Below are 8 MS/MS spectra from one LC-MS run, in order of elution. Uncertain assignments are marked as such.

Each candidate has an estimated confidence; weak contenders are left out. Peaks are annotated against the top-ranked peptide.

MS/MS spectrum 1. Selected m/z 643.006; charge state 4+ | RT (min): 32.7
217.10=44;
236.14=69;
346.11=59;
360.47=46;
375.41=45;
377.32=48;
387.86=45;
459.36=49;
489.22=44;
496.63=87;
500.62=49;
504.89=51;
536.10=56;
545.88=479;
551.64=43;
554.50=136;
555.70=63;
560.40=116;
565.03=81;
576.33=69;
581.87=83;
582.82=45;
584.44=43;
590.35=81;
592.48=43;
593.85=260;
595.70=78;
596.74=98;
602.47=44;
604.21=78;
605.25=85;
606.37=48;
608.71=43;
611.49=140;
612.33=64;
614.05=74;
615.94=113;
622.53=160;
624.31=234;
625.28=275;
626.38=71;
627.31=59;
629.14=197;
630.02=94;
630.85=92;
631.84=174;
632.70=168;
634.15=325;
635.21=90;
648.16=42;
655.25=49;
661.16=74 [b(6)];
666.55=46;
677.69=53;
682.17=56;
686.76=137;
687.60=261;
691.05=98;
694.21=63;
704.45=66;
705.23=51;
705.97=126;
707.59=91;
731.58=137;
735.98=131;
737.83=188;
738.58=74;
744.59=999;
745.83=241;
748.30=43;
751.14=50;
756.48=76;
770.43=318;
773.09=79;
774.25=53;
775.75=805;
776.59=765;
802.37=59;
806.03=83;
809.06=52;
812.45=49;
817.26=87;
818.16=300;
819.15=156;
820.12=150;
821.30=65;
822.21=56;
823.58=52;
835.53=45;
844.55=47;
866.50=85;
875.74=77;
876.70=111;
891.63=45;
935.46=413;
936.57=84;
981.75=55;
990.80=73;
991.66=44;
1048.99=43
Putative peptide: EDDDGEIDDGEIDDDDLEEGEVK picked at isotope +3 (0.30) / other (0.70)

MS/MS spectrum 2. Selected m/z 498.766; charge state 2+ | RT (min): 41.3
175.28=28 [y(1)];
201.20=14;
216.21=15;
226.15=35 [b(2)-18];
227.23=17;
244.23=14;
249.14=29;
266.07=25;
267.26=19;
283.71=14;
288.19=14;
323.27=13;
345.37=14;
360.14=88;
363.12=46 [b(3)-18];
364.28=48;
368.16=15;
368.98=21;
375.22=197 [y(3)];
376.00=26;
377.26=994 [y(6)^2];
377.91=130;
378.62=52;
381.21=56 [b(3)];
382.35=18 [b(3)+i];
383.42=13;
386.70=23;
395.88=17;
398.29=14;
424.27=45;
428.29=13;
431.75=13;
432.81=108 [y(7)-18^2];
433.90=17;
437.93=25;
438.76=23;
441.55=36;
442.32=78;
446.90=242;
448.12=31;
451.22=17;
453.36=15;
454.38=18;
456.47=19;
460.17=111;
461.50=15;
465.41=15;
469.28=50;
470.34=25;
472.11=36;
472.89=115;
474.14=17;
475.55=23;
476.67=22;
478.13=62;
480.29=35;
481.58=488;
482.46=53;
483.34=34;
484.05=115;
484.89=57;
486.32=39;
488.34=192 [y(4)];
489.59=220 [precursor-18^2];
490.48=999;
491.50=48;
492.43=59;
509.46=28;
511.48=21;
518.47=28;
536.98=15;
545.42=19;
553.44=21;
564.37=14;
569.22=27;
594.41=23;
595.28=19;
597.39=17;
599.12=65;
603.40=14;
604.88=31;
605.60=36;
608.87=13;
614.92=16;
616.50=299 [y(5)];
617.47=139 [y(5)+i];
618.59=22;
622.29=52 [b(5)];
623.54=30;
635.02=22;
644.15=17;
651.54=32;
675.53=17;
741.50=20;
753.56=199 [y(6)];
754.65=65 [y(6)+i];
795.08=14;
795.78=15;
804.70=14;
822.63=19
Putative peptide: NEHQLSLR (0.99)
Species: Homo sapiens
Residues the ladder does not order: N1-E2, S6-L7

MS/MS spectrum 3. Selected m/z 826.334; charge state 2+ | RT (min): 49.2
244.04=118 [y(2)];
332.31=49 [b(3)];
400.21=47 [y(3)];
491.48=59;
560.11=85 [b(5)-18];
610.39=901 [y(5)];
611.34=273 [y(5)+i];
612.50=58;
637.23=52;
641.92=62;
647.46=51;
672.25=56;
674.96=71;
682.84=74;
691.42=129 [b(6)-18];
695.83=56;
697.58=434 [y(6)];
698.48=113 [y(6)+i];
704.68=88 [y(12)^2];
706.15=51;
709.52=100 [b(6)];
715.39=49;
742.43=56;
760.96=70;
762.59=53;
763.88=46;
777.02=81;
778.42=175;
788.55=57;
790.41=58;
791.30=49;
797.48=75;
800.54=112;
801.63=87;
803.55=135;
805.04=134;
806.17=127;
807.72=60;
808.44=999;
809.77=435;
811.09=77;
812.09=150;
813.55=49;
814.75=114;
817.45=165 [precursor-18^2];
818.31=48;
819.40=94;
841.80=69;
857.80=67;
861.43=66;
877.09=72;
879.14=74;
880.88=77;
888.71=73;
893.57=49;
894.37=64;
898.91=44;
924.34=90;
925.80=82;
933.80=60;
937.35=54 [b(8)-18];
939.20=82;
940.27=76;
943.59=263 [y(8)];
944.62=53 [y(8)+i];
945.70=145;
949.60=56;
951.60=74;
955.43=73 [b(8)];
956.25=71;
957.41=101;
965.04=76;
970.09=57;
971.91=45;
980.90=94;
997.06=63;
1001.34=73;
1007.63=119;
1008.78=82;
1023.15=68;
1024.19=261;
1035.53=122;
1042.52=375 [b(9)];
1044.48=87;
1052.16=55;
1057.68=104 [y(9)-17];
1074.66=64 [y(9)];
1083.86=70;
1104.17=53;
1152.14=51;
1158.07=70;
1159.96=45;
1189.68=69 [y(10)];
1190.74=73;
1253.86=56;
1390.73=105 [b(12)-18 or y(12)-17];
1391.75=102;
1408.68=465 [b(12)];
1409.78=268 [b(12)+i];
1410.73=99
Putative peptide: EDSMDMDMSPLRPQ (0.99)
Species: Homo sapiens
Residues the ladder does not order: E1-D2, D7-M8, P10-L11, P13-Q14

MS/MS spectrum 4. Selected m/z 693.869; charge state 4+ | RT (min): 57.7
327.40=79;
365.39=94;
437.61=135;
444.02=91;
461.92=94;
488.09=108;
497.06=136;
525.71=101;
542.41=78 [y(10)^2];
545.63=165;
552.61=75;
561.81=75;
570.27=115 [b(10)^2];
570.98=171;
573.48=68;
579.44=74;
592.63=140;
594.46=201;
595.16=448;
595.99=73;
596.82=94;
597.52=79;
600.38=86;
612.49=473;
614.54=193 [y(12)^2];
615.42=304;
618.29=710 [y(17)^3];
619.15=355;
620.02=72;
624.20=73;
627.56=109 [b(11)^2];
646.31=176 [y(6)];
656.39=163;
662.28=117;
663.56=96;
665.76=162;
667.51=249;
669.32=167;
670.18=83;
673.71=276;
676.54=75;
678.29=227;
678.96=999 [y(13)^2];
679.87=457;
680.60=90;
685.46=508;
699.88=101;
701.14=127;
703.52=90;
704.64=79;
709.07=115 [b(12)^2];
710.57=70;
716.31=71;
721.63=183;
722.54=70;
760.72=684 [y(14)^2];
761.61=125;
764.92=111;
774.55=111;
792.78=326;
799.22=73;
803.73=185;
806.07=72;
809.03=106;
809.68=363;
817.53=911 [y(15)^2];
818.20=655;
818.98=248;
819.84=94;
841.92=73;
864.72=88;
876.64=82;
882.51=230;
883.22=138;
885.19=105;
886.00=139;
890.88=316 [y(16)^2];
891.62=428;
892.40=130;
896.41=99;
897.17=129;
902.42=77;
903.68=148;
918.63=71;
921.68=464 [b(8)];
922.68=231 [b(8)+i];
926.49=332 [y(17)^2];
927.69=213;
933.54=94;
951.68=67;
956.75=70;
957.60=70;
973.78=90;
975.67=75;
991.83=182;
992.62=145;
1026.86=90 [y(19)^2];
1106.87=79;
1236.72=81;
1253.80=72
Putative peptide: ELHIVEAEAM(+15.99)NYEGSPIKVTLATLK (0.99)
Species: Homo sapiens
Residues the ladder does not order: E1-E6, A7-E8, G14-S15, P16-V19, T20-K25

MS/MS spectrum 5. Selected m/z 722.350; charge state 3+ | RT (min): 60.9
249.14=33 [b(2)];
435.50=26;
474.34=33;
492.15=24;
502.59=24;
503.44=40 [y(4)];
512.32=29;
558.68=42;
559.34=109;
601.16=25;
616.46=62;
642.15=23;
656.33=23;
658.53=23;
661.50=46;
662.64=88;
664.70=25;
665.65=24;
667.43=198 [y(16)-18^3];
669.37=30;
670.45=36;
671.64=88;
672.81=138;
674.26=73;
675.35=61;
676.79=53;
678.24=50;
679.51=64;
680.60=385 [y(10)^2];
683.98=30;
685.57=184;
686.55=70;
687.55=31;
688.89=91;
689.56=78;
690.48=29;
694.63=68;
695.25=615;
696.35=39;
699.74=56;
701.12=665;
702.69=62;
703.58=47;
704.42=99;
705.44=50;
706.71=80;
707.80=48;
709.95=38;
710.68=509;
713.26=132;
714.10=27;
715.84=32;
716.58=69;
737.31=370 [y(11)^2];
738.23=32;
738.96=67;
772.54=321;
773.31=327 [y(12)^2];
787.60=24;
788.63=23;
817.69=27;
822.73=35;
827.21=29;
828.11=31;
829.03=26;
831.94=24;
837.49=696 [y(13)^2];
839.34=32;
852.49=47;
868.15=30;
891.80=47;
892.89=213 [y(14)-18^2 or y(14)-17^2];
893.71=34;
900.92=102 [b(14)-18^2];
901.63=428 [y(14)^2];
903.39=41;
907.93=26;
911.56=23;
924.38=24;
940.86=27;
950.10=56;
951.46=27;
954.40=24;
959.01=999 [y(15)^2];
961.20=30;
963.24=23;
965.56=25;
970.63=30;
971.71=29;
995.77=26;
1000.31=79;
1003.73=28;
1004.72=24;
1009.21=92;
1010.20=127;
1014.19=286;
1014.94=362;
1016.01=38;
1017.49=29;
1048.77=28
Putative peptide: M(+15.99)TDQEAIQ(+0.98)DLWQWRKSL (0.75) / M(+15.99)TDQEAIQDLWQ(+0.98)WRKSL (0.20)
The doubt is over which residue is modified.
Species: Homo sapiens

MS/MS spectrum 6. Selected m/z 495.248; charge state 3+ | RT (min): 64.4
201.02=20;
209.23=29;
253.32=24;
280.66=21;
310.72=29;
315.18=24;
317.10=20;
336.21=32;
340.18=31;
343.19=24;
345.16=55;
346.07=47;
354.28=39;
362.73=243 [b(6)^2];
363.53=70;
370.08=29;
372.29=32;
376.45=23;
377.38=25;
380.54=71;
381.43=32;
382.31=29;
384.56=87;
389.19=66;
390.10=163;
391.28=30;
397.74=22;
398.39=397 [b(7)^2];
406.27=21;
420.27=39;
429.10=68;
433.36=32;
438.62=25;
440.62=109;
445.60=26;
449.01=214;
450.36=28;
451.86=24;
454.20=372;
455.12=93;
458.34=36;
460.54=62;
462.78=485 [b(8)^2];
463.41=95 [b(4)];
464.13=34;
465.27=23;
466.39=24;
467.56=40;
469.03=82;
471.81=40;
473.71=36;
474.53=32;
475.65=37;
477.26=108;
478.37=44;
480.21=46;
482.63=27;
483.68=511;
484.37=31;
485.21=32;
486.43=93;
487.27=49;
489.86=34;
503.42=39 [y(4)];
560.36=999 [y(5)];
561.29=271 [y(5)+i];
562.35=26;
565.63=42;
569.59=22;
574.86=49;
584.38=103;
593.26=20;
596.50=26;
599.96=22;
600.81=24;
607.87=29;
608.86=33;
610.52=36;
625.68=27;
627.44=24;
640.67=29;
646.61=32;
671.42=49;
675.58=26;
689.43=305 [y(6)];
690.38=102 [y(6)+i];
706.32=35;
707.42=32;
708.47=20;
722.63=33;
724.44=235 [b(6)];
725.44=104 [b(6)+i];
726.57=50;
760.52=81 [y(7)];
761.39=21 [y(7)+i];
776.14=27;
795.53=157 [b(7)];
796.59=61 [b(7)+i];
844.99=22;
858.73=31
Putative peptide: (+42.01)-LLHGFNAEGIHFS (0.75) / other (0.25)

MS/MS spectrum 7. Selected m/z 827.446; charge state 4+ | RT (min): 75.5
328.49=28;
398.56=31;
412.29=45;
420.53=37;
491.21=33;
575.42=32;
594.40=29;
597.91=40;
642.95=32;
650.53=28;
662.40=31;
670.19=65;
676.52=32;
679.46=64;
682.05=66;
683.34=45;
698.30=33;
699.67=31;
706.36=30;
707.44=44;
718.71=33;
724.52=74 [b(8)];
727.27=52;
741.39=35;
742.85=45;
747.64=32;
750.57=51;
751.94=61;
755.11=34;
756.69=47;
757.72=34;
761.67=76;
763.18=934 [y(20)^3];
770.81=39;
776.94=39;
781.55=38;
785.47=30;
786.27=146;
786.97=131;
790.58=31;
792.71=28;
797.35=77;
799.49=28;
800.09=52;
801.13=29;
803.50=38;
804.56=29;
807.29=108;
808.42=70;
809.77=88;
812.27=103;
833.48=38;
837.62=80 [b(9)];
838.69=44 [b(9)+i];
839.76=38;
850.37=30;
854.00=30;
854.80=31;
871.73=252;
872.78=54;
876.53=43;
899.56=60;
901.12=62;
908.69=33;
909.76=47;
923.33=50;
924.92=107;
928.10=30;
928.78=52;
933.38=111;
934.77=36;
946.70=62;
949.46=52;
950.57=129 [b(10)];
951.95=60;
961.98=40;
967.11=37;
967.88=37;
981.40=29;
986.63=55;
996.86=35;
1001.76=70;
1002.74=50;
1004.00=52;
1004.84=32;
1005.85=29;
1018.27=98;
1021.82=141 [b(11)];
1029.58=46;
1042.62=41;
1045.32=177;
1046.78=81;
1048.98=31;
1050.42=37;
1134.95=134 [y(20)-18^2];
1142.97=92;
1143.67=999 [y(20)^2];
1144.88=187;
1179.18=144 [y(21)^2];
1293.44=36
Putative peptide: GPVTNAAILLAPVSM(+15.99)LSSDFRPSLPLPHFN(+0.98)K (0.75) / GPVTNAAILLAPVSM(+15.99)LSSDFRPSLPLPHFNK picked at isotope +1 (0.05) / other (0.20)

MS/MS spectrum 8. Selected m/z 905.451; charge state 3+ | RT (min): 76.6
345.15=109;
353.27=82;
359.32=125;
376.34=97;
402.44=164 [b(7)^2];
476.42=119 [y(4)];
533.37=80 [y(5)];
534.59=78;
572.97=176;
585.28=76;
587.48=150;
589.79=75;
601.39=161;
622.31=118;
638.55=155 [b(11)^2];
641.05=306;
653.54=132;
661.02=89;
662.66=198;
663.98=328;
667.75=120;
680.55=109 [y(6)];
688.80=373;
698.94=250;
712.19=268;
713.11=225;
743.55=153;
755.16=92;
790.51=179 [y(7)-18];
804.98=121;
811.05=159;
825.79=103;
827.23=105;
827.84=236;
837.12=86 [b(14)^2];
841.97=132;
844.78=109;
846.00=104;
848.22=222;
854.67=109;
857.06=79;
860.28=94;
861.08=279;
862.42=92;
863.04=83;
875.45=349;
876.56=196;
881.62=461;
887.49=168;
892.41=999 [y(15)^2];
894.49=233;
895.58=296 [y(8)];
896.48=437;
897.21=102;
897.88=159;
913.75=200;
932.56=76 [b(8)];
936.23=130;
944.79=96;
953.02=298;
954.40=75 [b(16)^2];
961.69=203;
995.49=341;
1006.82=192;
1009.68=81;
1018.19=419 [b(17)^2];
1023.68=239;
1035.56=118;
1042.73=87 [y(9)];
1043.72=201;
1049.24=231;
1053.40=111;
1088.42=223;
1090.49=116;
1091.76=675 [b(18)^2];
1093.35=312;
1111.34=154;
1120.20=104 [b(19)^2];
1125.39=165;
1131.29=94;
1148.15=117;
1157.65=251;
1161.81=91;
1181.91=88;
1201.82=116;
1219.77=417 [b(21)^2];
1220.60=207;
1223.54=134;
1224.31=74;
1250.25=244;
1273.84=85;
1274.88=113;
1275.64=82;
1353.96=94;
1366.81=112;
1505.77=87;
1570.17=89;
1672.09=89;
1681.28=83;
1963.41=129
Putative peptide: HLPNLLDETQ(+0.98)IFSYFSQFGTVTR (0.60) / HLPNLLDETQIFSYFSQ(+0.98)FGTVTR (0.25) / HLPN(+0.98)LLDETQIFSYFSQFGTVTR (0.05)
The doubt is over which residue is modified.
Species: Homo sapiens

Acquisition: Sample source (organism): Homo sapiens. Digest: trypsin. Precursors were fragmented using CID; instrument: LTQ Orbitrap Velos. Fragment tolerance: 0.5 m/z.